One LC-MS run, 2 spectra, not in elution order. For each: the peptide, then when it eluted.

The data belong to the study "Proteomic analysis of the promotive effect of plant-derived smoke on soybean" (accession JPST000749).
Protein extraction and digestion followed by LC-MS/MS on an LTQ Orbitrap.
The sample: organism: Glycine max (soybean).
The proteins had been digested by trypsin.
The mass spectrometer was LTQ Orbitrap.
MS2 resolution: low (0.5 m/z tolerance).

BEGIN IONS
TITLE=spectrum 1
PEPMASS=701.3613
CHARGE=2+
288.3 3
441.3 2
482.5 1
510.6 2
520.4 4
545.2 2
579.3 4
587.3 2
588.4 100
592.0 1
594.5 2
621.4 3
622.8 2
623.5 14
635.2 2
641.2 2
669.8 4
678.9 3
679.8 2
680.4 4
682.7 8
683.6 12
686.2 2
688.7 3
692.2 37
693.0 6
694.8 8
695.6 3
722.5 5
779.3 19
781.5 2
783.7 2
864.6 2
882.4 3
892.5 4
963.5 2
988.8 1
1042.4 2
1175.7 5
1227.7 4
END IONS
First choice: LLPDAIGTTC(cam)GQR, 99%
What each peak is: 520.4 is y4, 621.4 is y5, 722.5 is y6, 779.3 is y7, 892.5 is y8, 1175.7 is y11, 588.4 is y11²⁺, 510.6 is b5, 623.5 is b6, 680.4 is b7, 781.5 is b8, 882.4 is b9, 1227.7 is b12, 864.6 is b9-H2O, 692.2 is prec-H2O²⁺
Elution time: 30.1 minutes

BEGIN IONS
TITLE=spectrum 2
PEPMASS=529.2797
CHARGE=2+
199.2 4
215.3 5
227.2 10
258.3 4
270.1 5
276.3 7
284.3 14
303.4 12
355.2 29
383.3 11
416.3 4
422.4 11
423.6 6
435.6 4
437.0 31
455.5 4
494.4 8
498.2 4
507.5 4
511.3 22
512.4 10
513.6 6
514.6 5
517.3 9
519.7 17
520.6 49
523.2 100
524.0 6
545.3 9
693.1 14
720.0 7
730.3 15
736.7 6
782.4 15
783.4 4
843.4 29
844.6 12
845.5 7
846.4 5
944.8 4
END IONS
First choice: ITIGQGPDEK, 99%
What each peak is: 276.3 is y2, 545.3 is y5, 730.3 is y7, 843.4 is y8, 422.4 is y8²⁺, 215.3 is b2, 782.4 is b8, 258.3 is y2-H2O, 520.6 is prec-H2O²⁺, 783.4 is b8 iso1, 844.6 is y8 iso1
Elution time: 18.6 minutes